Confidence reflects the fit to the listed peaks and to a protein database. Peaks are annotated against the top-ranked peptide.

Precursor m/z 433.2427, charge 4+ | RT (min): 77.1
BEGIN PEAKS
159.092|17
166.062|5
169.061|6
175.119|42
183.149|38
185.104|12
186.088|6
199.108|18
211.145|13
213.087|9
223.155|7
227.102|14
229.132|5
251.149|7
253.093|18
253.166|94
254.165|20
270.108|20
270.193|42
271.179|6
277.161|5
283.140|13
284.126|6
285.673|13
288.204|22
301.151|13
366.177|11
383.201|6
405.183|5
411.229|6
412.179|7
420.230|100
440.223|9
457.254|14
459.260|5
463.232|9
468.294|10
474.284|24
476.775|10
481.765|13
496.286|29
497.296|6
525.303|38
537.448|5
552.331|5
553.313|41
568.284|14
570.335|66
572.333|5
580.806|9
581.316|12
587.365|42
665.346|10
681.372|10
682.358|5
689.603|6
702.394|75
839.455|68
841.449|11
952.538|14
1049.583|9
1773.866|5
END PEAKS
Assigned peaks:
- 175.119: y1 +R
- 288.204: y2 +L
- 474.284: y3 +W
- 587.365: y4 +L
- 702.394: y5 +D
- 839.455: y6 +H
- 420.230: y6++
- 952.538: y7 +L
- 476.775: y7++
- 1049.583: y8 +P
- 525.303: y8++
- 682.358: y11++ +EGQ
- 270.193: b2 +IR
- 496.286: b4 +PE
- 553.313: b5 +G
- 277.161: b5++
- 681.372: b6 +Q
- 271.179: y2-NH3
- 457.254: y3-NH3
- 229.132: y3-NH3++
- 570.335: y4-NH3
- 285.673: y4-NH3++
- 411.229: y6-H2O++
- 580.806: y9-NH3++
- 253.166: b2-NH3
- 468.294: a4
- 183.149: int(PL-CO)
- 186.088: int(GQ)
- 199.108: int(PE-CO)
- 211.145: int(PL)
- 223.155: int(LH-CO)
- 227.102: int(PE)
- 251.149: int(LH)
- 253.093: int(HD)
- 283.140: int(GQP)
- 284.126: int(PEG)
- 366.177: int(LHD)
- 383.201: int(RPE)
- 440.223: int(RPEG)
- 463.232: int(PLHD)
- 159.092: Imm-W
Plausible peptides: {"IRPEGQPLHDLWLR": "99%"}
Modified residues: none; Calculated mass: 1728.9424 Da; Share of listed intensity explained: 83%; Cleavages seen: 12 of 13; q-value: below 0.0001; From protein: DUF2889 domain-containing protein (Rmet_0468, Q1LR72); Protein positions: 80-93; Neutral mass: 1728.942 Da; Order not fixed by the main ion series: I1-R2

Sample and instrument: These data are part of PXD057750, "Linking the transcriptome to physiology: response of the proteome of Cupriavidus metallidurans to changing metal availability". The sample was prepared from Cupriavidus metallidurans CH34. Sample details: medium: Tris-buffered mineral salt medium with sodium gluconate. The proteins underwent trypsin digestion. Instrument used: Orbitrap Exploris 480. Fragmentation used: HCD.